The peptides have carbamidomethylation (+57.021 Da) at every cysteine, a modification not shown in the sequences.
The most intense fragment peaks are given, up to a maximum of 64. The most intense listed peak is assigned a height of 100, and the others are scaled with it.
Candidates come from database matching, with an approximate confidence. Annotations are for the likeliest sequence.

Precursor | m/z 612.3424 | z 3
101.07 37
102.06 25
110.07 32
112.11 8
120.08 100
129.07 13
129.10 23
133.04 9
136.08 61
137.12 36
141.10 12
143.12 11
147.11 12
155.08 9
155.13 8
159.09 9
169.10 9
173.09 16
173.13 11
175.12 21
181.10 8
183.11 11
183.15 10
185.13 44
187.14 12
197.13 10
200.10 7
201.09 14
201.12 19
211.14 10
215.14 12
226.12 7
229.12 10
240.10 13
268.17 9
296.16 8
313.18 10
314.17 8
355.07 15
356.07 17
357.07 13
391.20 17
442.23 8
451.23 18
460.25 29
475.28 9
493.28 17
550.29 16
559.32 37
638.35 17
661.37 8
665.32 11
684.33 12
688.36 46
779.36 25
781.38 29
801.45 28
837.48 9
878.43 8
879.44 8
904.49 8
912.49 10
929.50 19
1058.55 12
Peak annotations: {"y1 +R(+10)": 185.13, "y2 +Q": 313.18, "y3 +F": 460.25, "y4 +V": 559.32, "y5 +E": 688.36, "y6 +L": 801.45, "y7 +Q": 929.50, "y8 +E": 1058.55, "y2-NH3": 296.16, "b6-NH3": 661.37, "a1": 101.07, "immonium E": 102.06, "immonium F": 120.08}
Candidates, best first:
1. QK(+8)LTAQVEQLEVFQR(+10) 99%
Molecular formula: C68[13C]12H133N17[15N]6O25
Matched intensity: 36%
Species: Homo sapiens
Measured neutral mass: 1834.005 Da
Order not shown by the fragments: Q1-V7

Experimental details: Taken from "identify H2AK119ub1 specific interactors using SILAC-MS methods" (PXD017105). Sample species: Homo sapiens. The sample: strain: HEK293T; material: nuclear extract pull-down; extract: mononucleosome pull-down, in-gel digest; bait: H2AK119ub1 mononucleosome and unmodified H2A mononucleosome mixed. Enzyme used for proteolysis: trypsin. Instrument: Q Exactive, HCD.